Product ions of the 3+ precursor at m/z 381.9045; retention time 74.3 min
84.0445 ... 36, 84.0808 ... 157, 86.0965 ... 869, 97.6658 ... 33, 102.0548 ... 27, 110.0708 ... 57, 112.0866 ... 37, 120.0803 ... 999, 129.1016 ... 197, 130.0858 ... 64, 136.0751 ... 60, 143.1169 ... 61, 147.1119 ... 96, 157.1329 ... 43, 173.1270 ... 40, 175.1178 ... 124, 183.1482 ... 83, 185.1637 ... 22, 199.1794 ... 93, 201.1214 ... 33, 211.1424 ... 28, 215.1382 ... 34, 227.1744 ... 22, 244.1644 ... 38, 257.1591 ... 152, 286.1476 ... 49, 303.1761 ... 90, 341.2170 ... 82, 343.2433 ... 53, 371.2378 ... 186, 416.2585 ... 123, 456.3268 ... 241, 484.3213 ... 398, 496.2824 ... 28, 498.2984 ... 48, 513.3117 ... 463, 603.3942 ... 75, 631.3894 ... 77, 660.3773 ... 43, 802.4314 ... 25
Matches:
1. RTLIFPIQR (0.99)
Mods: none
Chemical formula: C53H90N16O12
Theoretical neutral mass: 1142.6924 Da
Cleavages seen: 6 of 8
Neutral mass: 1142.692 Da
Peaks accounted for:
* 120.0803 = imm. F
* 86.0965 = imm. L/I
* 513.3117 = y4
* 484.3213 = b4
* 456.3268 = a4
* 371.2378 = b3
* 257.1591 = y4++
* 175.1178 = y1
* 416.2585 = y3
* 199.1794 = internal LI-CO
* 303.1761 = y2
* 183.1482 = internal PI-CO
* 631.3894 = b5
* 603.3942 = a5
* 343.2433 = a3
* 286.1476 = y2-NH3
* 660.3773 = y5
* 112.0866 = imm. R-NH3
* 84.0445 = imm. Q-NH3
* 215.1382 = internal TL
* 496.2824 = y4-NH3
* 211.1424 = internal PI
* 227.1744 = internal LI

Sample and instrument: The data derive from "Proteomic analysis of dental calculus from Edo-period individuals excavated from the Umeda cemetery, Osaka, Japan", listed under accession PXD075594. Palaeoproteomic analysis of dental calculus from premodern commoners buried in an urban cemetery, used to identify dietary proteins and assess the accessibility of food items. Calculus from each individual was extracted separately, and EDTA and pellet fractions were analysed by LC-MS/MS alongside bone collagen stable isotope analysis. Sample conditions: organism: Homo sapiens; material: dental calculus (archaeological). The peptides result from digestion with trypsin. The mass spectrometer used was Q Exactive Plus, with HCD as the fragmentation method.